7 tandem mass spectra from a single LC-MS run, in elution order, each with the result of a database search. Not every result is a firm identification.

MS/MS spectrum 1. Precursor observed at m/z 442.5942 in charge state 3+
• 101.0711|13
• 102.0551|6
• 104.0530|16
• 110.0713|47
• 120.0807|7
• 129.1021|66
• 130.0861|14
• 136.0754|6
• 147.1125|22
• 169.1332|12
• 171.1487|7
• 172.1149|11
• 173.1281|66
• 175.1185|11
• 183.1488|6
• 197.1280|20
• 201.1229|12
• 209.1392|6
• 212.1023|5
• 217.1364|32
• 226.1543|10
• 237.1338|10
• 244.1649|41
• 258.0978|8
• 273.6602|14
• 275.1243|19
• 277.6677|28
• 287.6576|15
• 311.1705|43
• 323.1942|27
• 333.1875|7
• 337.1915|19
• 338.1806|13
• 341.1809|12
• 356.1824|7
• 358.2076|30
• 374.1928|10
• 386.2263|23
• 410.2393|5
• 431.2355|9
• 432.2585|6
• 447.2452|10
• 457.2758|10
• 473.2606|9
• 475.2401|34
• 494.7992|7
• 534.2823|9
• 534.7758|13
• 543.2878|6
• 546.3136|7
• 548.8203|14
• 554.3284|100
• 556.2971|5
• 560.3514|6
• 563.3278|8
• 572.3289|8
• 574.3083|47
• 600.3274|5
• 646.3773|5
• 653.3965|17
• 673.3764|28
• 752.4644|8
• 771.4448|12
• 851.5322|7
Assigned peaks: y1+ +K (147.1125) | y2+ +P (244.1649) | y3+ +N (358.2076) | y4+ +V (457.2758) | y5+ +P (554.3284) | y5++ (277.6677) | y6+ +V (653.3965) | y7+ +V (752.4644) | y8+ +V (851.5322) | y9++ +H (494.7992) | y10++ +H (563.3278) | b2+ +TV (201.1229) | b3+ +H (338.1806) | b4+ +H (475.2401) | b5+ +V (574.3083) | b5++ (287.6576) | b6+ +V (673.3764) | b6++ (337.1915) | y1-H2O+ (129.1021) | y1-NH3+ (130.0861) | y2-H2O+ (226.1543) | y3-NH3+ (341.1809) | b5-H2O+ (556.2971) | a2+ (173.1281) | a4+ (447.2452) | a5+ (546.3136) | int. VP-CO (169.1332) | int. VP (197.1280) | int. VH-CO (209.1392) | int. NP (212.1023) | int. VH (237.1338) | int. HH (275.1243) | int. PVN (311.1705) | int. VHH (374.1928) | int. VPVN (410.2393) | int. VHHV (473.2606) | immonium H (110.0713)
Proposed sequence: TVHHVVVPVNPK (99%)
Calculated monoisotopic mass: 1324.7616 Da; Error: -0.6 ppm; Bonds covered: 10 of 11; Protein's organism: Homo sapiens; Residues the ladder does not order: T1-V2

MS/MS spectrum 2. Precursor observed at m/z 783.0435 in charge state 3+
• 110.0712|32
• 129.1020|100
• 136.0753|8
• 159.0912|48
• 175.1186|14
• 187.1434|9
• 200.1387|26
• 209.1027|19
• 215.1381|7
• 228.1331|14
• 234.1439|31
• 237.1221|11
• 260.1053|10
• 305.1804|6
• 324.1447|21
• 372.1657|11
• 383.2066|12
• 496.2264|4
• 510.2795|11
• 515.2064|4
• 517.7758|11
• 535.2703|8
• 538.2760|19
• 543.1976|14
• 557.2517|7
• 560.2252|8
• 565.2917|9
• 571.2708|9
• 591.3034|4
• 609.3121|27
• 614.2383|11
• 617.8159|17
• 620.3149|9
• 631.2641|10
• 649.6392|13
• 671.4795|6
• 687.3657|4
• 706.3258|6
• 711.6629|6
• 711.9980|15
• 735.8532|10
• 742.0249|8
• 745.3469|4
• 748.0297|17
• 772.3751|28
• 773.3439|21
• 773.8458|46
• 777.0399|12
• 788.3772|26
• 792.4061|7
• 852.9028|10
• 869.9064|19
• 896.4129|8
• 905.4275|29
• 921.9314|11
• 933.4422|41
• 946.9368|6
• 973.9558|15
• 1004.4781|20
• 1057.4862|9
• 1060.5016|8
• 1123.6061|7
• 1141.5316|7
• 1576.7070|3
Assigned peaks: y2+ +KS (234.1439) | y3+ +A (305.1804) | y5+ +ET (535.2703) | y7+ +EK (792.4061) | y9++ +NK (517.7758) | y11++ +AE (617.8159) | y14++ +PED (788.3772) | y15++ +Y (869.9064) | y16++ +A (905.4275) | y17++ +H (973.9558) | y17+++ (649.6392) | y18+++ +W (711.6629) | y19+++ +T (745.3469) | b2+ +LT (215.1381) | b4+ +WH (538.2760) | b5+ +A (609.3121) | b6+ +Y (772.3751) | b9++ +PED (557.2517) | b18++ (1057.4862) | y16-H2O++ (896.4129) | b3-H2O+ (383.2066) | b5-H2O+ (591.3034) | a2+ (187.1434) | a4+ (510.2795) | precursor-H2O+++ (777.0399) | int. AK (200.1387) | int. HA (209.1027) | int. WH (324.1447) | int. HAY (372.1657) | int. TWHA (496.2264) | immonium H (110.0712) | immonium Y (136.0753) | immonium W (159.0912) | y18+++ M+1 (711.9980)
Proposed sequence: LTWHAYPEDAENKEKETAKS (99%)
Calculated monoisotopic mass: 2346.1128 Da; Error: -1.8 ppm; Bonds covered: 12 of 19; Protein's organism: Homo sapiens; Residues the ladder does not order: P7-D9, A10-E11, N12-K13, E14-K15, E16-T17, K19-S20

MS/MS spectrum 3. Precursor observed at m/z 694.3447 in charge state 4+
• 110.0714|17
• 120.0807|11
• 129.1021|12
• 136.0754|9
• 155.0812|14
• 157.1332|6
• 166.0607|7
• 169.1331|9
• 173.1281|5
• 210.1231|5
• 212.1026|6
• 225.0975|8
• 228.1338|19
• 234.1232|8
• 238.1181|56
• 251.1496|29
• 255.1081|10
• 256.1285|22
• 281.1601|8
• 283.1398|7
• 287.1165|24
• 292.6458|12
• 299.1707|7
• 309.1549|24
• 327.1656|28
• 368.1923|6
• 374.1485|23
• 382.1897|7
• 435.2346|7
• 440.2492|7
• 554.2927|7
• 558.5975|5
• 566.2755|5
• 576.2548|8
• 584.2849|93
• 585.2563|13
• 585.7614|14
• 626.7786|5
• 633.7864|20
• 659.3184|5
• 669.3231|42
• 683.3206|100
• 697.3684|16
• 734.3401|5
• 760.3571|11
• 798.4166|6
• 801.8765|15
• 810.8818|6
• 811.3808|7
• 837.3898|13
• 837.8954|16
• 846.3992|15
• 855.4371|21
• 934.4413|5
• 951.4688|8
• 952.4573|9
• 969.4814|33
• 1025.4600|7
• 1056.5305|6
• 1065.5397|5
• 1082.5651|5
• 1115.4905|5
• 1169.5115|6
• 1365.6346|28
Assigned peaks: y2+ +HM (287.1165) | y3+ +S (374.1485) | y5+ +PL (584.2849) | y5++ (292.6458) | y6+ +L (697.3684) | y7+ +T (798.4166) | y8+ +G (855.4371) | y9+ +N (969.4814) | y10+ +I (1082.5651) | b2+ +LH (251.1496) | b3+ +M (382.1897) | b6+ +SQH (734.3401) | b8+ +YQ (1025.4600) | b10+ +SG (1169.5115) | b10++ (585.2563) | b11++ +P (633.7864) | b12+ +V (1365.6346) | b12++ (683.3206) | b14++ +PG (760.3571) | b15++ +T (810.8818) | b16++ +A (846.3992) | b19+++ +ING (659.3184) | y5-H2O+ (566.2755) | y9-H2O+ (951.4688) | y9-NH3+ (952.4573) | y10-NH3+ (1065.5397) | b10-H2O++ (576.2548) | b15-H2O++ (801.8765) | b16-H2O++ (837.3898) | int. GP (155.0812) | int. SH (225.0975) | int. IN (228.1338) | int. PGT-H2O (238.1181) | int. PGT (256.1285) | int. AIN (299.1707) | int. PGTA (327.1656) | int. PLSH (435.2346) | int. PGTAI (440.2492) | int. PGTAIN (554.2927) | immonium H (110.0714) | immonium Y (136.0754) | b10++ M+1 (585.7614) | b15++ M+1 (811.3808) | b16-H2O++ M+1 (837.8954)
Proposed sequence: LHMSQHYQSGPVPGTAINGTLPLSHM via the M+1 peak (90%)
Calculated monoisotopic mass: 2772.3476 Da; Bonds covered: 17 of 25; Protein's organism: Homo sapiens; Residues the ladder does not order: L1-H2, S4-H6, Y7-Q8, S9-G10, P13-G14, P22-L23, H25-M26

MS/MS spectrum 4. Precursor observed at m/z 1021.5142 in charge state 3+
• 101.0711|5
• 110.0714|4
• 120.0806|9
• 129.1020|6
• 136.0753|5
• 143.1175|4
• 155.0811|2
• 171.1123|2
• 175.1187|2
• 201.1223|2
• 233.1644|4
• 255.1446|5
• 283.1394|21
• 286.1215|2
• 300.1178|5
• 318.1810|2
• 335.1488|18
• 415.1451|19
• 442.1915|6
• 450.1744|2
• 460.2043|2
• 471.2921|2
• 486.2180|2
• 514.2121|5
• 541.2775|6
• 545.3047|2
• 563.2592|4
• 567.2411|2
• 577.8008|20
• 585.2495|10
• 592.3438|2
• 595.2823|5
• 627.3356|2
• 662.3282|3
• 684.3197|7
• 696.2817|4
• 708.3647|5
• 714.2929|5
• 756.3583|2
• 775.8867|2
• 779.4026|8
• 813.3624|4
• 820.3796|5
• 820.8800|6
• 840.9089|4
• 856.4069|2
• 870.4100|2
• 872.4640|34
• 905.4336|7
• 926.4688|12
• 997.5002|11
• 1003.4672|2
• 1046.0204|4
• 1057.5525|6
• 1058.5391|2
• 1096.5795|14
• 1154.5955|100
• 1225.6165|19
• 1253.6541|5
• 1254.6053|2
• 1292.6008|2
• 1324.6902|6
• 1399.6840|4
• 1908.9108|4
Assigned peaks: y1+ +R (175.1187) | y2+ +C[+57.0215] (335.1488) | y3+ +D (450.1744) | y4+ +L (563.2592) | y5+ +V (662.3282) | y7+ +PI (872.4640) | y9+ +GQ (1057.5525) | y10+ +P (1154.5955) | y10++ (577.8008) | y11+ +V (1253.6541) | y11++ (627.3356) | y12+ +A (1324.6902) | b2+ +LG (171.1123) | b6+ (595.2823) | b7+ +L (708.3647) | b8+ +A (779.4026) | b9+ +F (926.4688) | b10+ +A (997.5002) | b11+ +V (1096.5795) | b12+ +E (1225.6165) | b16++ (820.3796) | b18++ +VA (905.4336) | a2+ (143.1175) | int. PG (155.0811) | int. PGQ (283.1394) | int. PSD (300.1178) | int. FAV (318.1810) | int. PSDD (415.1451) | int. PSDDV (514.2121) | int. PSDDVA (585.2495) | int. PGQPIV (592.3438) | immonium Q (101.0711) | immonium H (110.0714) | immonium F (120.0806) | b16++ M+1 (820.8800)
Proposed sequence: LGHSAELAFAVEPSDDVAVPGQPIVLDC[+57.0215]R (99%)
Calculated monoisotopic mass: 3061.5179 Da; Error: +0.9 ppm; Bonds covered: 19 of 28; Protein's organism: Homo sapiens; Residues the ladder does not order: L1-G2, H3-E6, P13-D16, G21-Q22, P23-I24

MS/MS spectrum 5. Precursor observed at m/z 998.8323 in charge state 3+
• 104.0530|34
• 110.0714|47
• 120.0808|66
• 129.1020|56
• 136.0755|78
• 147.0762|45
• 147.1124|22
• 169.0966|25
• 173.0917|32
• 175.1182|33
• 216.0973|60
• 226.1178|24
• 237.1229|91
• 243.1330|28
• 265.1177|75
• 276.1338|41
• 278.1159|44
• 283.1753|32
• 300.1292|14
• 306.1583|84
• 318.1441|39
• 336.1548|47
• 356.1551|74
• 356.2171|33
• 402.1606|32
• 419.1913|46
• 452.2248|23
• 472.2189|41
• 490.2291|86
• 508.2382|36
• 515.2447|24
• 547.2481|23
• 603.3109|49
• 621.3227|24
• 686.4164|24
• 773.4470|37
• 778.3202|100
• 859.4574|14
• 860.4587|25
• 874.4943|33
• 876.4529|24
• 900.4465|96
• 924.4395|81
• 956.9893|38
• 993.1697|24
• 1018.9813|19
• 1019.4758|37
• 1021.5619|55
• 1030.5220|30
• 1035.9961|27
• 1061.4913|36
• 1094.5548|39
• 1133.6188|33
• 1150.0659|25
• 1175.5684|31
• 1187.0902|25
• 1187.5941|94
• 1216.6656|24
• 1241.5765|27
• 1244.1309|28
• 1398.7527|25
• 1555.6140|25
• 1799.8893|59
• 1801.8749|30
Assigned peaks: y3+ +HAE (356.1551) | y8+ (924.4395) | y9+ +H (1061.4913) | y16+ (1799.8893) | y16++ (900.4465) | y17++ +L (956.9893) | y18++ +F (1030.5220) | y20++ +GA (1094.5548) | y22++ +GQ[+0.9840] (1187.5941) | y23++ +L (1244.1309) | b2+ +TY (265.1177) | b3+ +A (336.1548) | b5+ +TA (508.2382) | b6+ +L (621.3227) | y4-H2O++ (226.1178) | y21-H2O++ (1150.0659) | b3-H2O+ (318.1441) | b4-H2O+ (419.1913) | b5-H2O+ (490.2291) | b6-H2O+ (603.3109) | a2+ (237.1229) | int. PA (169.0966) | int. AT (173.0917) | int. EL (243.1330) | int. GAF (276.1338) | immonium H (110.0714) | immonium F (120.0808) | immonium Y (136.0755)
Proposed sequence: TYATALGQ[+0.9840]GAFLPAELSLQHPETQIHAE (85%)
Calculated monoisotopic mass: 2993.4771 Da; Error: -0.7 ppm; Bonds covered: 11 of 27; Protein's organism: Homo sapiens; Residues the ladder does not order: T1-Y2, T4-A5, G7-Q8, G9-A10, P13-Q19, P21-I25, H26-E28

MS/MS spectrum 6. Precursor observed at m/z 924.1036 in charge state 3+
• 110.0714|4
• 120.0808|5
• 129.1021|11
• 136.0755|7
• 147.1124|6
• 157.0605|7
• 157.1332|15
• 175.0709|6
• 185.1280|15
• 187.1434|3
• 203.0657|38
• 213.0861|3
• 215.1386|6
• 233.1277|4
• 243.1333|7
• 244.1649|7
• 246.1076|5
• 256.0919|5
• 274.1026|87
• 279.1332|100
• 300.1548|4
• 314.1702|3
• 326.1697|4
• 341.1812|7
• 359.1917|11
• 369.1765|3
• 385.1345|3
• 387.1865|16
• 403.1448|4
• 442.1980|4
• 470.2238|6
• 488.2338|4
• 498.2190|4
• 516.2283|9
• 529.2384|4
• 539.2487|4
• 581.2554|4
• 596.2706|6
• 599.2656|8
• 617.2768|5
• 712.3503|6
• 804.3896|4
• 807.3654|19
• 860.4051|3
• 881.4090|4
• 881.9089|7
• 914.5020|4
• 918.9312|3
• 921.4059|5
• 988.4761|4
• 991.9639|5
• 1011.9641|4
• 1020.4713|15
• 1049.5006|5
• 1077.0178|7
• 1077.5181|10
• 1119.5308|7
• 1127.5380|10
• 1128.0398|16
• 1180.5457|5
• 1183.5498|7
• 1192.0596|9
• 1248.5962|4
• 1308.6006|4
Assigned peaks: y2+ +PY (279.1332) | y3+ +Y (442.1980) | y4+ +P (539.2487) | y5+ +G (596.2706) | y7+ +PN (807.3654) | y8+ +N (921.4059) | y9+ +K (1049.5006) | y10+ +M (1180.5457) | y11+ +Q (1308.6006) | y16++ (991.9639) | y17++ +G (1020.4713) | y18++ +L (1077.0178) | y19++ +T (1127.5380) | y20++ +E (1192.0596) | y21++ +L (1248.5962) | b2+ +SD (203.0657) | b3+ +A (274.1026) | b4+ +L (387.1865) | b5+ +E (516.2283) | b6+ +T (617.2768) | y17-NH3++ (1011.9641) | y20-NH3++ (1183.5498) | b3-H2O+ (256.0919) | b4-H2O+ (369.1765) | b5-H2O+ (498.2190) | b6-H2O+ (599.2656) | b7-H2O+ (712.3503) | a2+ (175.0709) | a3+ (246.1076) | a4+ (359.1917) | a5+ (488.2338) | int. AL-CO (157.1332) | int. AL (185.1280) | int. TL-CO (187.1434) | int. TL (215.1386) | int. LE (243.1333) | int. DAL (300.1548) | int. ALE (314.1702) | int. PNGPY (529.2384) | immonium H (110.0714) | immonium F (120.0808) | immonium Y (136.0755) | y18++ M+1 (1077.5181) | y19++ M+1 (1128.0398)
Proposed sequence: SDALETLGFLNHYQMKNPNGPYPY via the M+1 peak (90%)
Calculated monoisotopic mass: 2768.2905 Da; Bonds covered: 16 of 23; Protein's organism: Homo sapiens; Residues the ladder does not order: S1-D2, F9-Y13, P18-N19, P23-Y24

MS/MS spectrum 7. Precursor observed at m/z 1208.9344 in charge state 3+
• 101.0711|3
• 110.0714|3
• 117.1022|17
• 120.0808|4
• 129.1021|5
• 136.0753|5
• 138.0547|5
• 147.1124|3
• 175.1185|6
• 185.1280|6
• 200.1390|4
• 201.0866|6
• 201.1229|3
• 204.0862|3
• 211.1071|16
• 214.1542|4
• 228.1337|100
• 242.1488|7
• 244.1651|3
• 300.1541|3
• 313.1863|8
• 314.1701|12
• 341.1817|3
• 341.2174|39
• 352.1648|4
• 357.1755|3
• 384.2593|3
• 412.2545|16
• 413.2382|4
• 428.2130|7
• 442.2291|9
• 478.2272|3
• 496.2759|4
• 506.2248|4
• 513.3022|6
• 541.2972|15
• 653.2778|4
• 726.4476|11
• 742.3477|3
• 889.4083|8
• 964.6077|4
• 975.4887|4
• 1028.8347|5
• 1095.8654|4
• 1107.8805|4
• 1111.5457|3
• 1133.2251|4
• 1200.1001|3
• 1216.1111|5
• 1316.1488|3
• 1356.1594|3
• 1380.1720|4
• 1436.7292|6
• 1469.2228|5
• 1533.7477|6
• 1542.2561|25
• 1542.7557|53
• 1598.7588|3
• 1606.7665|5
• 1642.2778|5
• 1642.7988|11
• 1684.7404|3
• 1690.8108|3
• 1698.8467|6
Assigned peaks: y5+ (653.2778) | y7+ +HV (889.4083) | y14+ (1684.7404) | y21++ (1216.1111) | y24++ +EQA (1380.1720) | y25++ +L (1436.7292) | y27++ +PD (1542.7557) | y29++ +AE (1642.7988) | y30+++ +L (1133.2251) | b2+ +VQ (228.1337) | b3+ +L (341.2174) | b4+ +A (412.2545) | b5+ +E (541.2972) | y3-H2O+ (357.1755) | y27-H2O++ (1533.7477) | y28-NH3++ (1598.7588) | y30-NH3++ (1690.8108) | b2-NH3+ (211.1071) | a2+ (200.1390) | a4+ (384.2593) | a5+ (513.3022) | int. LA (185.1280) | int. AE (201.0866) | int. LS (201.1229) | int. QL-CO (214.1542) | int. QL (242.1488) | int. QLA (313.1863) | int. LAE (314.1701) | int. QLAE (442.2291) | int. YDNI (506.2248) | immonium Q (101.0711) | immonium H (110.0714) | immonium Y (136.0753)
Proposed sequence: VQLAEPDLEQAAHLIQALSN[+0.9840]HEDVIHVYDNIE (65%); alternatively VQLAEPDLEQAAHLIQALSNHEDVIHVYDNIE via the M+1 peak (15%); alternatively VQLAEPDLEQAAHLIQ[+0.9840]ALSNHEDVIHVYDNIE (5%)
Protein's organism: Homo sapiens

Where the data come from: Derived from Homo sapiens. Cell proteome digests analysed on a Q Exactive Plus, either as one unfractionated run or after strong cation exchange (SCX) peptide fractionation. Sample conditions: method: strong cation exchange fractionation; extract: strong cation exchange peptide fraction; fraction: SCX fraction X. Precursors were fragmented using HCD.